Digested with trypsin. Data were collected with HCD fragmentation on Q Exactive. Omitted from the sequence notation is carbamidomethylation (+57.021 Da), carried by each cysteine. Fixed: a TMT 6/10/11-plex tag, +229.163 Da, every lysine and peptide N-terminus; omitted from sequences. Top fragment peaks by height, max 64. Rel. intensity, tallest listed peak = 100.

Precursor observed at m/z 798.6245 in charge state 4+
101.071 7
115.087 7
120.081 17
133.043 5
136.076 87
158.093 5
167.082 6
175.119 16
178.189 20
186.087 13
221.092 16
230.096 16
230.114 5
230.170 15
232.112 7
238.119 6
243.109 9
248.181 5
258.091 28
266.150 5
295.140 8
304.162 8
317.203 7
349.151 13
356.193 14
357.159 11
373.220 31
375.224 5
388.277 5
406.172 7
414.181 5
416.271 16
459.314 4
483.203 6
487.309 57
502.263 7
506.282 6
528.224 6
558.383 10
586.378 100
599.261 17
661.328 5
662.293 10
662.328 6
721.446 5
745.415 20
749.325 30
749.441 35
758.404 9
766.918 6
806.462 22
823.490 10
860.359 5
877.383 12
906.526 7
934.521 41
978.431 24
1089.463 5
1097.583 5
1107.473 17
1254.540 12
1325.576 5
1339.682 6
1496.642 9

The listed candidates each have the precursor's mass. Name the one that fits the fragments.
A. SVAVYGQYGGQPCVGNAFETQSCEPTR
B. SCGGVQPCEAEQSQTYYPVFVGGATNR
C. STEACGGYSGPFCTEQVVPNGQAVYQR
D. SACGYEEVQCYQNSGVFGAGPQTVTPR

A: SVAVYGQYGGQPCVGNAFETQSCEPTR. For the b and y ions, the match counts are 20 for A, 2 for B, 2 for C and 3 for D.

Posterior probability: 99%
Ion assignments: 101.071 imm. Q | 120.081 imm. F | 133.043 imm. C(cam) | 136.076 imm. Y | 158.093 y1-NH3 | 175.119 y1 | 186.087 internal GQ | 221.092 internal YG | 230.096 internal PC-CO | 230.114 internal TQ | 230.170 tag ion | 243.109 internal GGQ | 258.091 internal PC | 317.203 b1 | 349.151 internal YGQ | 356.193 y3-NH3 | 357.159 internal PCV | 373.220 y3 | 388.277 a2 | 406.172 internal GQYG | 414.181 internal PCVG | 416.271 b2 | 459.314 a3 | 487.309 b3 | 502.263 y4 | 528.224 internal PCVGN | 558.383 a4 | 586.378 b4 | 599.261 internal PCVGNA | 662.293 y5 | 721.446 a5 | 749.325 y6 | 749.441 b5 | 806.462 b6 | 860.359 y7-NH3 | 877.383 y7 | 906.526 a7 | 934.521 b7 | 978.431 y8 | 1089.463 y9-H2O | 1097.583 b8 | 1107.473 y9 | 1254.540 y10 | 1325.576 y11 | 1339.682 b11 | 1496.642 y13